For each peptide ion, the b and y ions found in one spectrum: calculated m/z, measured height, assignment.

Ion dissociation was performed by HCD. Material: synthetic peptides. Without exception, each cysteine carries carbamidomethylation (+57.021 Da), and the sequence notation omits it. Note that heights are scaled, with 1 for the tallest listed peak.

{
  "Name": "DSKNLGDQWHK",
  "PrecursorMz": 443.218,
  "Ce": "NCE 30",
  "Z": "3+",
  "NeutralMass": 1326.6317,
  "mz": [147.113,203.066,284.172,299.658,331.161,357.172,385.683,442.225,445.204,470.251,558.288,563.294,598.310,606.810,615.310,713.337,770.358,883.442],
  "RelativeIntensity": [0.470,0.160,0.430,0.170,0.050,0.140,0.540,0.790,0.190,0.330,0.090,0.210,0.370,0.080,0.050,0.230,1.000,0.430],
  "assignment": ["y1","b2","y2","y4^2","b3","y5^2","y6^2","y7^2","b4","y3","b5","y9^2","y4","y10^2","b6","y5","y6","y7"]
}

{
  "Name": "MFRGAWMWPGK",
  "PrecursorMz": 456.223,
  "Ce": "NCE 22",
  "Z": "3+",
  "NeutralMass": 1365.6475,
  "mz": [147.113,151.097,204.134,244.137,282.142,301.187,309.657,375.181,402.697,440.701,487.266,533.741,544.777,563.276,618.307,749.355,804.386,880.396,1066.475],
  "RelativeIntensity": [0.040,0.020,0.060,0.070,0.020,0.640,0.090,0.170,0.230,0.090,0.520,0.060,0.100,0.160,1.000,0.300,0.030,0.250,0.010],
  "assignment": ["y1","y3^2","y2","y4^2","b5^2","y3","y5^2","b6^2","y6^2","b7^2","y4","b8^2","y9^2","b5","y5","b6","y6","b7","b8"]
}

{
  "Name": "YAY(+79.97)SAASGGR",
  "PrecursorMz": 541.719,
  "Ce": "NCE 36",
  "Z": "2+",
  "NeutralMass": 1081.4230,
  "mz": [175.119,232.140,235.108,289.162,376.194,447.231,460.187,478.137,518.268,565.169,605.300,848.330,919.367],
  "RelativeIntensity": [0.070,0.050,0.450,0.150,0.310,0.480,0.090,0.210,0.390,0.030,0.990,1.000,0.580],
  "assignment": ["y1","y2","b2","y3","y4","y5","y9^2","b3","y6","b4","y7","y8","y9"]
}

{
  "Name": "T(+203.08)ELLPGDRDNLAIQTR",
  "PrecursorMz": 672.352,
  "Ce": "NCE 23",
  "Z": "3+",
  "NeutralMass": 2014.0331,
  "mz": [517.309,543.804,588.346,629.829,678.355,734.897,791.439,815.473,855.960],
  "RelativeIntensity": [0.020,0.060,0.020,0.020,1.000,0.220,0.340,0.020,0.010],
  "assignment": ["y4","y9^2","y5","y11^2","y12^2","y13^2","y14^2","y7","y15^2"]
}

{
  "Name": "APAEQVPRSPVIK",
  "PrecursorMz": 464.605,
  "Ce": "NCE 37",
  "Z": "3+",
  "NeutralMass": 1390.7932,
  "mz": [147.113,169.097,240.134,260.197,369.177,398.756,425.233,448.290,456.318,512.319,543.350,566.809,576.840,596.304,612.359,660.885,699.451,796.504,895.572,1023.631,1132.611,1152.674,1223.711],
  "RelativeIntensity": [1.000,0.680,0.040,0.440,0.030,0.090,0.010,0.040,0.050,0.170,0.060,0.020,0.340,0.010,0.880,0.100,0.030,0.820,0.200,0.140,0.020,0.060,0.040],
  "assignment": ["y1","b2","b3","y2","b4","y7^2","b8^2","y8^2","y4","y9^2","y5","b11^2","y10^2","b6","y11^2","y12^2","y6","y7","y8","y9","b11","y10","y11"]
}

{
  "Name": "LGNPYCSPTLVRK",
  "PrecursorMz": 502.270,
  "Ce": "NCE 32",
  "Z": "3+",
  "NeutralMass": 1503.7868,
  "mz": [147.113,171.113,285.156,303.214,357.237,382.208,400.753,402.282,480.768,515.366,545.272,562.300,610.826,616.414,667.848,696.359,713.467,792.334,800.499,960.530,1123.593,1220.646],
  "RelativeIntensity": [0.080,0.230,0.150,0.060,0.120,0.020,0.060,0.090,0.150,0.120,0.030,0.140,1.000,0.120,0.080,0.200,0.440,0.010,0.330,0.390,0.130,0.030],
  "assignment": ["y1","b2","b3","y2","y6^2","b4","y7^2","y3","y8^2","y4","b5","y9^2","y10^2","y5","y11^2","y12^2","y6","b7","y7","y8","y9","y10"]
}

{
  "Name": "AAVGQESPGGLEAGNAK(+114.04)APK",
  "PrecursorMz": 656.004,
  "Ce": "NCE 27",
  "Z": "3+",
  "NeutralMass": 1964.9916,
  "mz": [143.081,147.113,242.150,244.166,299.171,315.203,371.714,400.225,427.230,435.743,500.265,556.273,556.807,557.341,585.317,613.828,628.378,643.305,662.354,705.870,742.421,770.392,797.379,799.442,826.405,834.421,854.400,862.932,870.479,912.466,967.484,999.522,1096.527,1112.606,1167.564,1169.627,1226.649,1323.702],
  "RelativeIntensity": [0.200,0.020,0.220,0.270,0.090,0.180,0.020,0.070,0.110,0.130,0.070,0.160,0.030,0.150,0.030,0.050,0.140,0.100,1.000,0.620,0.150,0.330,0.030,0.550,0.110,0.140,0.440,0.980,0.440,0.190,0.140,0.250,0.070,0.030,0.020,0.020,0.030,0.150],
  "assignment": ["b2","y1","b3","y2","b4","y3","y6^2","y7^2","b5","y8^2","y9^2","b6","y10^2","y4","y11^2","y12^2","y5","b7","y13^2","y14^2","y6","y15^2","b9","y7","b17^2","y16^2","b10","y17^2","y8","y18^2","b11","y9","b12","y10","b13","y11","y12","y13"]
}

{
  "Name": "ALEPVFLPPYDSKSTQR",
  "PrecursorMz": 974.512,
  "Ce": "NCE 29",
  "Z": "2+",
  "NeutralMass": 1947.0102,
  "mz": [175.119,185.128,314.171,411.224,491.257,510.292,541.267,589.794,646.336,657.361,706.384,719.870,770.445,817.930,821.411,882.452,1081.527,1178.580,1291.664,1438.733,1537.801,1634.854],
  "RelativeIntensity": [0.010,0.060,0.030,0.020,0.010,0.040,0.010,0.220,0.030,0.120,0.070,0.020,0.110,0.130,0.010,0.010,0.070,1.000,0.100,0.080,0.010,0.040],
  "assignment": ["y1","b2","b3","b4","y4","b5","y9^2","y10^2","y11^2","b6","y6","y12^2","b7","y14^2","y7","y15^2","y9","y10","y11","y12","y13","y14"]
}

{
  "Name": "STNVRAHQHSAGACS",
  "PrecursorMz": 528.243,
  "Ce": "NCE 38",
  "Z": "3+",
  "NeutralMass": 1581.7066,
  "mz": [106.050,266.081,447.731,516.260,558.299,559.776,595.295,623.805,629.337,659.324,766.395,894.454],
  "RelativeIntensity": [0.260,0.090,0.090,0.150,0.050,0.290,0.140,1.000,0.050,0.370,0.140,0.250],
  "assignment": ["y1","y2","b8^2","b9^2","b5","b10^2","b11^2","b12^2","b6","b13^2","b7","b8"]
}

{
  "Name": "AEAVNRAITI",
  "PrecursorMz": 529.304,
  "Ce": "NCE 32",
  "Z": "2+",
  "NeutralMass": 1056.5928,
  "mz": [132.102,201.087,233.150,272.124,321.172,356.690,371.193,463.756,573.372,641.337,687.415,712.374,786.483,825.458,857.520,926.505,986.563],
  "RelativeIntensity": [0.220,0.690,0.660,0.270,0.020,0.040,0.030,0.040,0.050,0.110,0.480,0.330,0.390,0.620,1.000,0.160,0.030],
  "assignment": ["y1","b2","y2","b3","b6^2","b7^2","b4","b9^2","y5","b6","y6","b7","y7","b8","y8","b9","y9"]
}

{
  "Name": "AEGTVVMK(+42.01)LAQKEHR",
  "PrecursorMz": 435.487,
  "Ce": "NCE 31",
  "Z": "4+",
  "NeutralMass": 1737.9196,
  "mz": [175.119,201.087,258.108,285.161,312.178,351.205,359.156,384.709,394.885,441.251,458.225,486.265,526.304,557.293,569.315,591.824,641.358,690.893,697.374,768.411,881.495,1051.601,1182.641],
  "RelativeIntensity": [0.180,0.200,0.050,0.030,0.270,0.010,0.070,0.140,0.040,0.200,0.070,0.020,0.590,0.020,0.190,1.000,0.480,0.140,0.170,0.420,0.380,0.060,0.030],
  "assignment": ["y1","b2","b3","y4^2","y2","y8^3","b4","y6^2","y9^3","y7^2","b5","b9^2","y8^2","b6","y4","y9^2","y10^2","y11^2","y5","y6","y7","y8","y9"]
}

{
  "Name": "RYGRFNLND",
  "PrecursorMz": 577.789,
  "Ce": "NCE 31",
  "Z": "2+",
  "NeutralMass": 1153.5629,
  "mz": [248.088,454.248,511.270,778.384,835.406,998.469],
  "RelativeIntensity": [0.222,0.111,1.000,0.222,0.111,0.333],
  "assignment": ["y2","b7^2","b8^2","y6","y7","y8"]
}

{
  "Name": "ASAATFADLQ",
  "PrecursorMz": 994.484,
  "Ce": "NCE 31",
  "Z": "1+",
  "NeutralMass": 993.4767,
  "mz": [147.076,159.076,230.114,260.160,301.151,375.187,402.198,446.225,549.267,593.293,620.304,735.331],
  "RelativeIntensity": [1.000,0.167,0.810,0.738,0.667,0.238,0.786,0.310,0.643,0.310,0.262,0.786],
  "assignment": ["y1","b2","b3","y2","b4","y3","b5","y4","b6","y5","b7","b8"]
}